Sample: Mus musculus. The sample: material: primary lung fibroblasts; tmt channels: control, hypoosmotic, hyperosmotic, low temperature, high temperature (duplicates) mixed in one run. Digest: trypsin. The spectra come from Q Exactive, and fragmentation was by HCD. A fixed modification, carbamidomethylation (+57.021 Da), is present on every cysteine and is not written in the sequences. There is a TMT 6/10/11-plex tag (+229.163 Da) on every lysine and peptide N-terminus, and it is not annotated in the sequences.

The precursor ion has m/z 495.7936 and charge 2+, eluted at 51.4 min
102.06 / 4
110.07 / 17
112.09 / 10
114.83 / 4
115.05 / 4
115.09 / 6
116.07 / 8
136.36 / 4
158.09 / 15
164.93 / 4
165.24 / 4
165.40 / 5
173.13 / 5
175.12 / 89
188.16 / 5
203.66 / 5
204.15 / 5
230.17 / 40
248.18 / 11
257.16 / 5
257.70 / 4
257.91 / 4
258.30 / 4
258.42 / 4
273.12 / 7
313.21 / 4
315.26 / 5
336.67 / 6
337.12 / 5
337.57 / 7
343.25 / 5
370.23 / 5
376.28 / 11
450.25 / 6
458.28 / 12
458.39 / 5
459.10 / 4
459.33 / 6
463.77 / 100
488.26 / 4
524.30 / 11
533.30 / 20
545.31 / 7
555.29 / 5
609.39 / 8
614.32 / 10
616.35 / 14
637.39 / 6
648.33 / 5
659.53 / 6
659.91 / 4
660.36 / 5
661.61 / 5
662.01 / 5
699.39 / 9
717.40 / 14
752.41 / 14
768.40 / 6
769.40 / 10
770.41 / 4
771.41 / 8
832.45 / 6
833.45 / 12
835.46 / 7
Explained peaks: Imm-R-NH3 at 112.09, y1-NH3 at 158.09, y1 at 175.12, cleaved tag at 230.17, y2-NH3 at 257.16, a1 at 315.26, b1 at 343.25, b2 at 458.28, y5 at 533.30, b3 at 545.31, b4 at 616.35, y6 at 648.33, b5-H2O at 699.39, b5 at 717.40
Interpretation: LDSATVR
Chance of being right: 0.99
Share of listed intensity explained: 38%
Bond coverage: 6 of 6
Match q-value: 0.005
Protein: Liprin-alpha 1 (Ppfia1, B8QI33)
Position in protein: 1257-1263
Organism: Mus musculus
Precursor neutral mass: 989.573 Da
Order not fixed by the main ion series: none